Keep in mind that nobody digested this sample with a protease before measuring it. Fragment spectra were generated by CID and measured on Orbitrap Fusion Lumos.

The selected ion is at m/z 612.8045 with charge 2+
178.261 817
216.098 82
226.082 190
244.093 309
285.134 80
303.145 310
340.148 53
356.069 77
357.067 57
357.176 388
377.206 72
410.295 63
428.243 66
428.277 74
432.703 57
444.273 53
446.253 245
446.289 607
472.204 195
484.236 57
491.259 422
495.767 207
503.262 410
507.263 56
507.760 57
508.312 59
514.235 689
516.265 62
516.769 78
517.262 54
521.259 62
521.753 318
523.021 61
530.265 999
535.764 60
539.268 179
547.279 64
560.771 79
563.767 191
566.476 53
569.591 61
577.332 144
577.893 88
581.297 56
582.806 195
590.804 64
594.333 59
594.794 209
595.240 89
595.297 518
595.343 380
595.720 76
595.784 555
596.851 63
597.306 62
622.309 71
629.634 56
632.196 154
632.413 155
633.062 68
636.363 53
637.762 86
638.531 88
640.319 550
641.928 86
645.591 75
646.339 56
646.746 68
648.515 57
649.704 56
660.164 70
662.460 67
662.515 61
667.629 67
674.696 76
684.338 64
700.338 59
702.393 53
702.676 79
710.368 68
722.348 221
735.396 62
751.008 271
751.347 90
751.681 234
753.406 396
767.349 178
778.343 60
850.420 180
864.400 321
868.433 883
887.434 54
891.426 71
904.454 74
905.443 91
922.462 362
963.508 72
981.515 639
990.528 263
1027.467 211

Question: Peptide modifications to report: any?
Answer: None to report.

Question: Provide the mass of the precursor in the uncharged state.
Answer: 1223.594 Da [(m/z − 1.00728) × 2].

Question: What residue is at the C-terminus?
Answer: F (phenylalanine).

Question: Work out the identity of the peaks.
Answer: 303.15 y2 +HF; 503.26 y4 +TV; 640.32 y5 +H; 753.41 y6 +L; 377.21 y6 2+; 868.43 y7 +D; 981.52 y8 +I; 491.26 y8 2+; 244.09 b2 +NE; 357.18 b3 +I; 472.20 b4 +D; 722.35 b6 +LH; 922.46 b8 +TV; 530.27 b9 2+ +H; 285.13 y2-H2O; 622.31 y5-H2O; 735.40 y6-H2O; 850.42 y7-H2O; 963.51 y8-H2O; 226.08 b2-H2O; 340.15 b3-NH3; 904.45 b8-H2O; 905.44 b8-NH3; 521.26 b9-H2O 2+; 521.75 b9-NH3 2+; 216.10 a2

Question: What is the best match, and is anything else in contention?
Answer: NEIDLHTVHF (confidence 0.99)

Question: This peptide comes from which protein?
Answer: Ceruloplasmin (CP, P00450), residues 989 to 998.

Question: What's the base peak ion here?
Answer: m/z 530.265 = b9 2+; the first 9 residues (NEIDLHTVH), charge 2+.

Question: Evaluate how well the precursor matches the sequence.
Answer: By calculation the m/z is 612.8040, which means an error of +0.8 ppm.

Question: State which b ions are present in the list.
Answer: b2, b3, b4, b6, b8 and b9.